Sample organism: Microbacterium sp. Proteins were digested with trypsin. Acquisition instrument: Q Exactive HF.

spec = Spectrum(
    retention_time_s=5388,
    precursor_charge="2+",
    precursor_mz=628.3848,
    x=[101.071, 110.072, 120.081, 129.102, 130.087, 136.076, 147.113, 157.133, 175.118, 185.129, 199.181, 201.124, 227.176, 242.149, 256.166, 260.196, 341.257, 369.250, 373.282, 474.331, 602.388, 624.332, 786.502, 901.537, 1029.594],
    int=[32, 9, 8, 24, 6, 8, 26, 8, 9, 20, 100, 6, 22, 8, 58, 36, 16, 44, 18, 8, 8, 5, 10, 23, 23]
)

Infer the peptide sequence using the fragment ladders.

The precursor ion at m/z 628.3848 carries charge 2+, so its neutral mass is 1254.755 Da.

We read the y series from the C-terminus, starting from water plus a proton (19.018):
y1 147.113: +128.095 = K
y2 260.196: +113.083 = L/I
y3 373.282: +113.086 = L/I
y4 474.331: +101.049 = T
y5 602.388: +128.057 = Q
y7 786.502: +184.114 = possibly A + L/I (order not shown)
y8 901.537: +115.035 = D
y9 1029.594: +128.057 = Q
From the last y ion to the whole peptide (MH+): 226.17 = perhaps L/I + L/I

The steps fix [226.17]QD[184.114]QTLLK, where a mass stands for residues that they leave open. Read L as L or I.

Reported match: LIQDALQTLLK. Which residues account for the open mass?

226.17 Da is LI, whose residues add up to 226.168.
184.114 Da is AL, whose residues add up to 184.121.
The peptide's calculated mass is 1254.755 Da.

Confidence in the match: 0.99
Peaks accounted for:
147.11: y1
260.20: y2
373.28: y3
474.33: y4
602.39: y5
786.50: y7
901.54: y8
1029.59: y9
227.18: b2
129.10: y1-H2O
130.09: y1-NH3
199.18: a2
157.13: internal AL-CO
185.13: internal AL
242.15: internal IQ
101.07: immonium Q